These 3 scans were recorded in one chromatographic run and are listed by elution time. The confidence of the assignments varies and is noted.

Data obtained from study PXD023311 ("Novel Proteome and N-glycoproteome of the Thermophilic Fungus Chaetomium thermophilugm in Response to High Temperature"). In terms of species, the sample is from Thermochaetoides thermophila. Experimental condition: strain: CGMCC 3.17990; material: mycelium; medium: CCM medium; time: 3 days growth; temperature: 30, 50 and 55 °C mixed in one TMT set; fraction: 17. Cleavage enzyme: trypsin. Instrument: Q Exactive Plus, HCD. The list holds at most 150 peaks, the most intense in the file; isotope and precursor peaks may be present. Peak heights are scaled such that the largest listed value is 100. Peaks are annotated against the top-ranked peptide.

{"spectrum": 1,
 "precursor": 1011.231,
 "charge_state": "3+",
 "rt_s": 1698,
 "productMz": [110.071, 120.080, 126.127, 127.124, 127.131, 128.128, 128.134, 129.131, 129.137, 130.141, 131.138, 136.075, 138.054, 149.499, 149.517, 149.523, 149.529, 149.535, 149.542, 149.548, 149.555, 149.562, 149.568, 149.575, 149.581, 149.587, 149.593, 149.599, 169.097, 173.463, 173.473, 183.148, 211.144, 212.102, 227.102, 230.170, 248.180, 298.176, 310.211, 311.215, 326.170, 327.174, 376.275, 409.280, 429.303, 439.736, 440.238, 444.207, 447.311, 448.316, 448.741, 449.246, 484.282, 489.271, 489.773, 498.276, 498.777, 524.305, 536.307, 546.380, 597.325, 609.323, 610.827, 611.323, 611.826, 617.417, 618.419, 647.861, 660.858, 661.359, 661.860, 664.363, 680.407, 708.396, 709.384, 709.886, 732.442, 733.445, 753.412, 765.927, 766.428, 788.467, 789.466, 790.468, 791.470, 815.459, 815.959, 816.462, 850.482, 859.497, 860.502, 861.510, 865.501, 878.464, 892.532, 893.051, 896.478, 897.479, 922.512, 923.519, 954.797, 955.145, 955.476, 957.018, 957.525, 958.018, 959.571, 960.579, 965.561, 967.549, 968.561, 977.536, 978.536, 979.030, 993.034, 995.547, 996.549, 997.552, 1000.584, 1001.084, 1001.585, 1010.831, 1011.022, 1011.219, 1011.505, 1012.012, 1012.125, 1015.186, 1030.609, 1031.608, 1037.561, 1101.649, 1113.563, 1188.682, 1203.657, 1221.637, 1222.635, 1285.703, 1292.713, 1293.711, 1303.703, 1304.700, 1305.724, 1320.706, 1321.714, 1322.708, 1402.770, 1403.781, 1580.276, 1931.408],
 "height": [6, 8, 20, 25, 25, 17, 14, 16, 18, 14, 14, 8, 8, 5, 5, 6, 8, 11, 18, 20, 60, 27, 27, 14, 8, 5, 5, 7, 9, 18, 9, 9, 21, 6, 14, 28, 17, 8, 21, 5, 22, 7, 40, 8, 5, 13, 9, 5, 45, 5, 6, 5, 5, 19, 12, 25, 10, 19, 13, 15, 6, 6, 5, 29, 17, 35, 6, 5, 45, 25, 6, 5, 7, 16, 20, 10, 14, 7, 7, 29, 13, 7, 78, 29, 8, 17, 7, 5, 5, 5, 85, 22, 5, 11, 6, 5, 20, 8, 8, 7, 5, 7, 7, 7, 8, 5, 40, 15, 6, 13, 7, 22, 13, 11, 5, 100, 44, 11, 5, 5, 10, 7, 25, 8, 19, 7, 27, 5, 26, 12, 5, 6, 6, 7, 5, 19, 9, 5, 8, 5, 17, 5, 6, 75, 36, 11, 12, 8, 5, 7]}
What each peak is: {"110.071": "Imm-H", "126.127": "tag reporter", "127.124": "tag reporter", "127.131": "tag reporter", "128.128": "tag reporter", "128.134": "tag reporter", "129.131": "tag reporter", "129.137": "tag reporter", "130.141": "tag reporter", "131.138": "tag reporter", "183.148": "internal-PL-CO", "211.144": "internal-PL", "227.102": "internal-PE", "230.170": "whole tag", "298.176": "internal-TVP", "310.211": "internal-VPL", "311.215": "internal-VPL M+1", "326.170": "internal-VPE", "327.174": "internal-VPE M+1", "376.275": "y(1)", "409.280": "internal-VPLV", "429.303": "y(2)-H2O", "439.736": "b(6)-H2O^2", "440.238": "b(6)-H2O^2 M+1", "447.311": "y(2)", "448.316": "y(2) M+1", "448.741": "b(6)^2", "449.246": "b(6)^2 M+1", "489.271": "b(7)-H2O^2", "489.773": "b(7)-H2O^2 M+1", "498.276": "b(7)^2", "498.777": "b(7)^2 M+1", "524.305": "internal-PLVVD", "536.307": "internal-PEVPL", "546.380": "y(3)", "609.323": "b(3)", "611.323": "b(9)^2", "611.826": "b(9)^2 M+1", "617.417": "y(4)", "618.419": "y(4) M+1", "660.858": "b(10)^2", "661.359": "b(10)^2 M+1", "661.860": "b(10)^2 M+2", "680.407": "a(4)", "708.396": "b(4)", "709.384": "b(11)^2", "709.886": "b(11)^2 M+1", "732.442": "y(5)", "733.445": "y(5) M+1", "765.927": "b(12)^2", "766.428": "b(12)^2 M+1", "789.466": "y(6)", "790.468": "y(6) M+1", "791.470": "y(6) M+2", "815.459": "b(13)^2", "815.959": "b(13)^2 M+1", "816.462": "b(13)^2 M+2", "860.502": "y(7)", "861.510": "y(7) M+1", "878.464": "b(6)-H2O", "896.478": "b(6)", "897.479": "b(6) M+1", "922.512": "b(15)^2", "957.018": "b(16)-H2O^2", "957.525": "b(16)-H2O^2 M+1", "959.571": "y(8)", "960.579": "y(8) M+1", "967.549": "a(7)", "968.561": "a(7) M+1", "977.536": "b(7)-H2O", "978.536": "b(7)-H2O M+1", "993.034": "b(17)-NH3^2", "995.547": "b(7)", "996.549": "b(7) M+1", "997.552": "b(7) M+2", "1030.609": "y(9)", "1031.608": "y(9) M+1", "1101.649": "y(10)", "1188.682": "y(11)", "1203.657": "y(23)-NH3^2", "1221.637": "b(9)", "1222.635": "b(9) M+1", "1285.703": "y(12)-H2O", "1292.713": "a(10)", "1293.711": "a(10) M+1", "1303.703": "y(12)", "1304.700": "y(12) M+1", "1320.706": "b(10)", "1321.714": "b(10) M+1", "1322.708": "b(10) M+2", "1402.770": "y(13)", "1403.781": "y(13) M+1"}
Sequence: (+229.16)-GH(+57.02)QVSTVPEVPLVVDSAAVAGDAVAK(+229.16), 70%

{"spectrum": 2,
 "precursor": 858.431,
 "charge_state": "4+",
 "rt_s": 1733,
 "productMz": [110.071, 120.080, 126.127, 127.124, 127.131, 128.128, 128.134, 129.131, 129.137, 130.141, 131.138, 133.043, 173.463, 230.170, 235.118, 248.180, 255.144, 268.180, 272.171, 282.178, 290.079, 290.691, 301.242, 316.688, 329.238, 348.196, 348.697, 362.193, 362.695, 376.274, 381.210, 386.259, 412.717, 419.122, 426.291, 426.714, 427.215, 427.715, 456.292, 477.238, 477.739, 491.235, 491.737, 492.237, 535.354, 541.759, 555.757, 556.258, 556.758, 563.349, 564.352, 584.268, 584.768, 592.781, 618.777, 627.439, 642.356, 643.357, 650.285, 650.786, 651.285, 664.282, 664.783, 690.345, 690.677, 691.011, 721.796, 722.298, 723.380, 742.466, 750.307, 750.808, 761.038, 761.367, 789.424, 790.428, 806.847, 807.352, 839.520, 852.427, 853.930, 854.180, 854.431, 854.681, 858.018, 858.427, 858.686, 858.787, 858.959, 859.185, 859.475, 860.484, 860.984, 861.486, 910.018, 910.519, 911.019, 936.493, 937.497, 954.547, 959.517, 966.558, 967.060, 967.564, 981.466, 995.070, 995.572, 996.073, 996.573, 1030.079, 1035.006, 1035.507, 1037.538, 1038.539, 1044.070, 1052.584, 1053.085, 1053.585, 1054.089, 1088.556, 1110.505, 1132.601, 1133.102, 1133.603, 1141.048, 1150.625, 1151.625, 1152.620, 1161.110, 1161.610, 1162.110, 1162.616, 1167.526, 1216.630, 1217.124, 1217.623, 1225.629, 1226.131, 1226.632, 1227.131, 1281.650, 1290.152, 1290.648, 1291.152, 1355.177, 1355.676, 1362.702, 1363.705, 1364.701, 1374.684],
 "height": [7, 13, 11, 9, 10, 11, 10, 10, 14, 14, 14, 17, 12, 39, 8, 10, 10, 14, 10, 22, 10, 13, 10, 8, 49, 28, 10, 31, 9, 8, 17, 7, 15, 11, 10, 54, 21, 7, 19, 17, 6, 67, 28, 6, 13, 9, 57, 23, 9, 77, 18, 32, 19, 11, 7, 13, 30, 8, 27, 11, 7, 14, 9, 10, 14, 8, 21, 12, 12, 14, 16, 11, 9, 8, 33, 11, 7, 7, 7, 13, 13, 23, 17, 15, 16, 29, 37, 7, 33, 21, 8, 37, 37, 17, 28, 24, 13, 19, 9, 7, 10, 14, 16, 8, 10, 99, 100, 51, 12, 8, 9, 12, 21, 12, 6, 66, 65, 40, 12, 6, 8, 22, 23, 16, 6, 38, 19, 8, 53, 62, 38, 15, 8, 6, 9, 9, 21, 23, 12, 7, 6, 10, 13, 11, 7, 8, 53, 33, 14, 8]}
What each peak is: {"110.071": "Imm-H", "120.080": "Imm-F", "126.127": "tag reporter", "127.124": "tag reporter", "127.131": "tag reporter", "128.128": "tag reporter", "128.134": "tag reporter", "129.131": "tag reporter", "129.137": "tag reporter", "130.141": "tag reporter", "131.138": "tag reporter", "133.043": "Imm-C(cam)", "230.170": "whole tag", "235.118": "internal-PH", "255.144": "y(2)-NH3", "272.171": "y(2)", "282.178": "b(3)^2", "290.079": "internal-C(+57.02)E", "301.242": "a(1)", "329.238": "b(1)", "362.193": "b(4)^2", "362.695": "b(4)^2 M+1", "419.122": "internal-C(+57.02)EE", "426.291": "b(2)", "426.714": "b(5)^2", "427.215": "internal-PDIT", "456.292": "y(4)", "491.235": "b(6)^2", "491.737": "b(6)^2 M+1", "492.237": "b(6)^2 M+2", "535.354": "a(3)", "555.757": "b(7)^2", "556.258": "b(7)^2 M+1", "556.758": "b(7)^2 M+2", "563.349": "b(3)", "564.352": "b(3) M+1", "584.268": "b(8)^2", "584.768": "b(8)^2 M+1", "627.439": "internal-GLVK(+229.16)", "642.356": "y(6)", "643.357": "y(6) M+1", "664.282": "b(9)^2", "664.783": "b(9)^2 M+1", "690.345": "b(14)^3", "690.677": "b(14)^3 M+1", "691.011": "b(14)^3 M+2", "721.796": "b(10)^2", "722.298": "b(10)^2 M+1", "723.380": "b(4)", "750.307": "b(11)^2", "750.808": "b(11)^2 M+1", "761.038": "b(16)^3", "761.367": "b(16)^3 M+1", "789.424": "y(7)", "790.428": "y(7) M+1", "806.847": "b(12)^2", "807.352": "b(12)^2 M+1", "852.427": "b(5)", "853.930": "prec-H2O^4", "854.180": "prec-NH3^4", "854.431": "prec-NH3^4 M+1", "854.681": "prec-NH3^4 M+2", "858.427": "prec^4", "860.484": "y(13)^2", "860.984": "y(13)^2 M+1", "861.486": "y(13)^2 M+2", "910.018": "y(14)^2", "910.519": "y(14)^2 M+1", "911.019": "y(14)^2 M+2", "936.493": "y(8)", "937.497": "y(8) M+1", "966.558": "y(15)^2", "967.060": "y(15)^2 M+1", "967.564": "y(15)^2 M+2", "981.466": "b(6)", "995.070": "y(16)^2", "995.572": "y(16)^2 M+1", "996.073": "y(16)^2 M+2", "996.573": "y(16)^2 M+3", "1035.006": "b(14)^2", "1035.507": "b(14)^2 M+1", "1037.538": "y(9)", "1038.539": "y(9) M+1", "1044.070": "y(17)-NH3^2", "1052.584": "y(17)^2", "1053.085": "y(17)^2 M+1", "1053.585": "y(17)^2 M+2", "1054.089": "y(17)^2 M+3", "1110.505": "b(7)", "1132.601": "y(18)^2", "1133.102": "y(18)^2 M+1", "1133.603": "y(18)^2 M+2", "1141.048": "b(16)^2", "1150.625": "y(10)", "1151.625": "y(10) M+1", "1152.620": "y(10) M+2", "1161.110": "y(19)^2", "1161.610": "y(19)^2 M+1", "1162.110": "y(19)^2 M+2", "1162.616": "y(19)^2 M+3", "1167.526": "b(8)", "1216.630": "y(20)-H2O^2", "1217.124": "y(20)-H2O^2 M+1", "1217.623": "y(20)-H2O^2 M+2", "1225.629": "y(20)^2", "1226.131": "y(20)^2 M+1", "1226.632": "y(20)^2 M+2", "1227.131": "y(20)^2 M+3", "1281.650": "y(21)-NH3^2", "1290.152": "y(21)^2", "1290.648": "y(21)^2 M+1", "1291.152": "y(21)^2 M+2", "1362.702": "y(12)", "1363.705": "y(12) M+1", "1364.701": "y(12) M+2"}
Sequence: (+229.16)-VPHC(+57.02)EEEGC(+57.02)N(+0.98)GLVK(+229.16)PDITFFGEALPR, 99%
Protein's organism: Chaetomium thermophilum

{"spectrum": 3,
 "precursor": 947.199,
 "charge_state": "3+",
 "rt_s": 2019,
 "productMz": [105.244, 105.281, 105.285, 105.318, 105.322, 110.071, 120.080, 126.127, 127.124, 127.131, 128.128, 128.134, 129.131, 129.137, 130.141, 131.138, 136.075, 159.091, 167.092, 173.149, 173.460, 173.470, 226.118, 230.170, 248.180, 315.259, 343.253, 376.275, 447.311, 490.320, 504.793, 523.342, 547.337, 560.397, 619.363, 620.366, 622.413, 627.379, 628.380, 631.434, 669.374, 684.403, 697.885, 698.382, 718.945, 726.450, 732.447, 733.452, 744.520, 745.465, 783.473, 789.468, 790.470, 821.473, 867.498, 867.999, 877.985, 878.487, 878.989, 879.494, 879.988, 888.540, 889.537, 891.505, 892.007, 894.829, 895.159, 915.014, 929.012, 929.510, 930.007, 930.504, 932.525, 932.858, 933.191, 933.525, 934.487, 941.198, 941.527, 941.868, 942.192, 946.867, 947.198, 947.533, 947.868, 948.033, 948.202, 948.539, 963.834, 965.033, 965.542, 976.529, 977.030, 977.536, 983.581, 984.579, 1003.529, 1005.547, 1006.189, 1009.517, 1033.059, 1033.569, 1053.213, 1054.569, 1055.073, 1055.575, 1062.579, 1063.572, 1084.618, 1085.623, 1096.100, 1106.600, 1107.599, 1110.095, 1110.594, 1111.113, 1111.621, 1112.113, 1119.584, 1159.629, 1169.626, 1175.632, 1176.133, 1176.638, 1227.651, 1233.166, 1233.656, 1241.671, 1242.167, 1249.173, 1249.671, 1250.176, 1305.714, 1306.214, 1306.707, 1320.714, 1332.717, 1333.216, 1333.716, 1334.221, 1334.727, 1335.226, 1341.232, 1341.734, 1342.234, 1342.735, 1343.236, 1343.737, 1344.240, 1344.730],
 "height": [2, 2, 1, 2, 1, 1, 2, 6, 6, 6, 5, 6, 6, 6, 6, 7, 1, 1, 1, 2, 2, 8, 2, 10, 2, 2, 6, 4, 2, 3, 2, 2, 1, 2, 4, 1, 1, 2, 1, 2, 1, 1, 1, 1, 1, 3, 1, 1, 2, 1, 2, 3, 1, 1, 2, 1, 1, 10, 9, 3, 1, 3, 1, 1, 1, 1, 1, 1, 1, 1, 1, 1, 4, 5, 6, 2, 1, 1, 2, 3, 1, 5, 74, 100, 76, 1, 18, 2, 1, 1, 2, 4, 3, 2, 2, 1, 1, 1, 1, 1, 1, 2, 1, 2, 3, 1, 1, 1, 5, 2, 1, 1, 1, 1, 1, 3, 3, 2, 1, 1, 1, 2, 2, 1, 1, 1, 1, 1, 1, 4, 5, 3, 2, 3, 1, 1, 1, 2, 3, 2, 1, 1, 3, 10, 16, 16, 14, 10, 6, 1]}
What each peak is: {"120.080": "Imm-F", "126.127": "tag reporter", "127.124": "tag reporter", "127.131": "tag reporter", "128.128": "tag reporter", "128.134": "tag reporter", "129.131": "tag reporter", "129.137": "tag reporter", "130.141": "tag reporter", "131.138": "tag reporter", "136.075": "Imm-Y", "230.170": "whole tag", "315.259": "a(1)", "343.253": "b(1)", "376.275": "y(1)", "490.320": "b(2)", "523.342": "y(2)", "619.363": "b(3)", "620.366": "b(3) M+1", "622.413": "y(3)", "732.447": "b(4)", "733.452": "b(4) M+1", "745.465": "b(9)^2", "789.468": "b(5)", "790.470": "b(5) M+1", "878.487": "b(11)^2", "878.989": "b(11)^2 M+1", "879.494": "b(11)^2 M+2", "879.988": "b(11)^2 M+3", "888.540": "b(6)", "889.537": "b(6) M+1", "929.012": "b(12)^2", "929.510": "b(12)^2 M+1", "930.007": "b(12)^2 M+2", "930.504": "b(12)^2 M+3", "941.198": "prec-H2O^3", "941.527": "prec-H2O^3 M+1", "941.868": "prec-H2O^3 M+2", "947.198": "prec^3", "947.533": "prec^3 M+1", "947.868": "prec^3 M+2", "948.202": "prec^3 M+3", "976.529": "y(12)^2", "977.030": "y(12)^2 M+1", "977.536": "y(12)^2 M+2", "983.581": "y(6)", "984.579": "y(6) M+1", "1054.569": "y(14)^2", "1055.073": "y(14)^2 M+1", "1055.575": "y(14)^2 M+2", "1084.618": "y(7)", "1085.623": "y(7) M+1", "1111.113": "y(15)^2", "1111.621": "y(15)^2 M+1", "1112.113": "y(15)^2 M+2", "1175.632": "y(16)^2", "1176.133": "y(16)^2 M+1", "1176.638": "y(16)^2 M+2", "1249.173": "y(17)^2", "1249.671": "y(17)^2 M+1", "1250.176": "y(17)^2 M+2"}
Sequence: (+229.16)-LFELGVPFK(+229.16)EDTPTYVFK(+229.16) + a sodium ion in place of a proton (+21.982 Da) (site open), 90%
Protein's organism: Chaetomium thermophilum